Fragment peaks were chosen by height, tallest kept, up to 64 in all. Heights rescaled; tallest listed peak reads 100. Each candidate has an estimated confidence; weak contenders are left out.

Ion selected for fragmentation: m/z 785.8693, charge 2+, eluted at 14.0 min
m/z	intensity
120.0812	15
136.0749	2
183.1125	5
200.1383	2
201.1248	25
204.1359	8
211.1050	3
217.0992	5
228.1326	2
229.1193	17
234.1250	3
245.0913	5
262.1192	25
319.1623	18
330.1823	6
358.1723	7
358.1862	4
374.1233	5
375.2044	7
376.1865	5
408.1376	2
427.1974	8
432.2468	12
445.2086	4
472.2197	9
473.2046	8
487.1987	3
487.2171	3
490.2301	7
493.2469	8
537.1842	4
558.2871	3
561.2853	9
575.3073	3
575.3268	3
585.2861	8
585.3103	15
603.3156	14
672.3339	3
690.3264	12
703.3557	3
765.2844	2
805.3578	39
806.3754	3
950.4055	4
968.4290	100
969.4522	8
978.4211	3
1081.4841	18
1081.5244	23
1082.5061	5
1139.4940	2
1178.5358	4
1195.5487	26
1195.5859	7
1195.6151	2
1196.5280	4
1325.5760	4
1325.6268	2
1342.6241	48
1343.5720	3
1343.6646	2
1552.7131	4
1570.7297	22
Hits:
- EVFNLYDEELDGK (99%)
Modifications: none; Bonds covered: 10 of 12; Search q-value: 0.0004; Species: Strongyloides stercoralis; Measured neutral mass: 1569.724 Da
Annotation:
120.0812	15	Imm-F
136.0749	2	Imm-Y
183.1125	5	?
200.1383	2	?
201.1248	25	a2
204.1359	8	y2
211.1050	3	b2-H2O
217.0992	5	?
228.1326	2	?
229.1193	17	b2
234.1250	3	internal FN-CO
245.0913	5	?
262.1192	25	internal FN
319.1623	18	y3
330.1823	6	?
358.1723	7	b3-H2O
358.1862	4	?
374.1233	5	internal DEE
375.2044	7	internal FNL
376.1865	5	b3
408.1376	2	?
427.1974	8	?
432.2468	12	y4
445.2086	4	?
472.2197	9	b4-H2O
473.2046	8	b4-NH3
487.1987	3	?
487.2171	3	?
490.2301	7	b4
493.2469	8	?
537.1842	4	internal YDEE
558.2871	3	?
561.2853	9	y5
575.3073	3	?
575.3268	3	?
585.2861	8	?
585.3103	15	b5-H2O
603.3156	14	b5
672.3339	3	?
690.3264	12	y6
703.3557	3	?
765.2844	2	?
805.3578	39	y7
806.3754	3	?
950.4055	4	y8-H2O
968.4290	100	y8
969.4522	8	?
978.4211	3	?
1081.4841	18	?
1081.5244	23	y9
1082.5061	5	?
1139.4940	2	b9
1178.5358	4	y10-NH3
1195.5487	26	y10
1195.5859	7	?
1195.6151	2	?
1196.5280	4	?
1325.5760	4	y11-NH3
1325.6268	2	?
1342.6241	48	y11
1343.5720	3	?
1343.6646	2	?
1552.7131	4	?
1570.7297	22	p

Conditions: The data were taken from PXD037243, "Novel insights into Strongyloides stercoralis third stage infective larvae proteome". Origin (species): Strongyloides stercoralis. The sample: material: infective third-stage larvae (iL3); time: 3 days agar plate culture; extract: RapiGest SF in TEAB lysate, tryptic digest. Cleavage enzyme: trypsin. MS/MS acquired on TripleTOF 5600.